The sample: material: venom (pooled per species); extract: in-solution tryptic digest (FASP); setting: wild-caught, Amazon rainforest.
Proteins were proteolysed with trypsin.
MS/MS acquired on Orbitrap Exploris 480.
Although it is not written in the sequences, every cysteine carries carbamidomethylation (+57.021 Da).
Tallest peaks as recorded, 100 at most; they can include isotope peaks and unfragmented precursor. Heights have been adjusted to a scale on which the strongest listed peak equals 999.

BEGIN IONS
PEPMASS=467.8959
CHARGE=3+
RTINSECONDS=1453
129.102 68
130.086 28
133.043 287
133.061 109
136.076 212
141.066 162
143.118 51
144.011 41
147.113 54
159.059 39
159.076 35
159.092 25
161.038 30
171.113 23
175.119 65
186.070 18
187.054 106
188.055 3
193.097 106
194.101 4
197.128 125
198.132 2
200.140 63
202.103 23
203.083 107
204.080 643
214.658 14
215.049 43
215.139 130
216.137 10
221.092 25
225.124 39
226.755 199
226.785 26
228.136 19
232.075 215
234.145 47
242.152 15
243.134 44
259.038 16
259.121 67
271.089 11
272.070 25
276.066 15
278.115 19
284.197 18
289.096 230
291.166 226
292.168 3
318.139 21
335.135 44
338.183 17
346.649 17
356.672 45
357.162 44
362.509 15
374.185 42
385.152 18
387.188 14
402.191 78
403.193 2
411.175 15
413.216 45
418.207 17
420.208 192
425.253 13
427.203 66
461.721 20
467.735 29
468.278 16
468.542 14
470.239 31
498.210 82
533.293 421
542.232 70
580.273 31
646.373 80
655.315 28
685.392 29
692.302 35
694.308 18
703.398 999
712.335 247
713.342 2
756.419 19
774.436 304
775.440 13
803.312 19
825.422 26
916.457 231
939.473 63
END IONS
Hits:
1. ELGYNLGIDHDR: very strong, 98%
Modifications: none
Elemental formula: C60H92N18O21
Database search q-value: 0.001
Precursor neutral mass: 1400.666 Da
Peptide ends: one end was not made by the enzyme
Marked peaks: [(175.119, "y(1)"), (427.203, "y(3)"), (542.232, "y(4)"), (655.315, "y(5)"), (712.335, "y(6)"), (356.672, "y(6)++"), (825.422, "y(7)"), (413.216, "y(7)++"), (939.473, "y(8)"), (470.239, "y(8)++"), (580.273, "y(10)++"), (387.188, "y(10)+++"), (243.134, "b(2)"), (461.721, "y(8)-NH3++"), (225.124, "b(2)-H2O"), (215.139, "a(2)"), (136.076, "immonium Y"), (713.342, "y(6) 13C")]